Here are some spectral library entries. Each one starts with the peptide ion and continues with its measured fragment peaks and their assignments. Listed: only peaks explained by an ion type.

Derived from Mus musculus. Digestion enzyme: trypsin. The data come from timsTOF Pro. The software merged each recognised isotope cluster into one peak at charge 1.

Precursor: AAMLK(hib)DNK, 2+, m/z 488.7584
```
m/z 834.437, intensità 1.00 [y6]
m/z 703.397, intensità 0.61 [y5]
m/z 590.312, intensità 0.45 [y4]
m/z 601.339, intensità 0.07 [b5]
m/z 573.289, intensità 0.06 [y4-17]
m/z 905.477, intensità 0.03 [y7]
m/z 387.203, intensità 0.03 [b4]
m/z 359.155, intensità 0.03 [y3-17]
m/z 274.121, intensità 0.02 [b3]
m/z 453.239, intensità 0.02 [y7(2+)]
m/z 716.359, intensità 0.02 [b6]
m/z 376.183, intensità 0.02 [y3]
m/z 261.155, intensità 0.02 [y2]
m/z 572.304, intensità 0.01 [y4-18]
m/z 359.210, intensità 0.01 [a4]
m/z 817.423, intensità 0.01 [y6-17]
```
Confidence: 90%